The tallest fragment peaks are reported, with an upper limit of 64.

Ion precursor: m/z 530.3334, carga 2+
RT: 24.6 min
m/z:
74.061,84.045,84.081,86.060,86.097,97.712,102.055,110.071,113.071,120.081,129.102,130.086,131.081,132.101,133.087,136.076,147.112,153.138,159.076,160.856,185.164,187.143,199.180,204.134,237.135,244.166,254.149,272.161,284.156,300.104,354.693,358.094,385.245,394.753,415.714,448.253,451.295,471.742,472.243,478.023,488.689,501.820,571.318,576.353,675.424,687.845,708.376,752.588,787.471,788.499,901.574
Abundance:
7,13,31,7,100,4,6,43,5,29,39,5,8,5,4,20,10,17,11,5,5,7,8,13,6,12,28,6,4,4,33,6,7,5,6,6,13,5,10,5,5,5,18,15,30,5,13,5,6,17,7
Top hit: GTLIVKMIGK, probability 99%
Mods: none; Molecular formula: C48H90N12O12S; Intensity explained: 55%; From protein: Solute carrier family 2, facilitated glucose transporter member 9 (SLC2A9, Q9NRM0); Residues: 124-133; Observed mass: 1058.652 Da; Order not fixed by the main ion series: M7-I8
Annotated peaks:
imm(T): 74.06
imm(K-NH3): 84.08
imm(L/I): 86.10
y1-H2O: 129.10
y1-NH3: 130.09
a2: 131.08
y1: 147.11
b2: 159.08
y2: 204.13
a3: 244.17
b3-H2O: 254.15
b3: 272.16
b4: 385.25
y7++: 394.75
y4: 448.25
y8++: 451.30
y9++: 501.82
y5: 576.35
y6: 675.42
y7: 788.50
y8: 901.57

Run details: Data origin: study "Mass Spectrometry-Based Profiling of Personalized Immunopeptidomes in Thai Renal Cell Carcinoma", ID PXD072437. Source organism: Homo sapiens. Sample conditions: material: kidney tumour tissue; clinical group: renal cell carcinoma; extract: HLA class I immunopeptides (W6/32 immunoprecipitation); fraction: 4. The peptides under study were measured in the absence of a protease digestion step. Acquired on Q Exactive HF.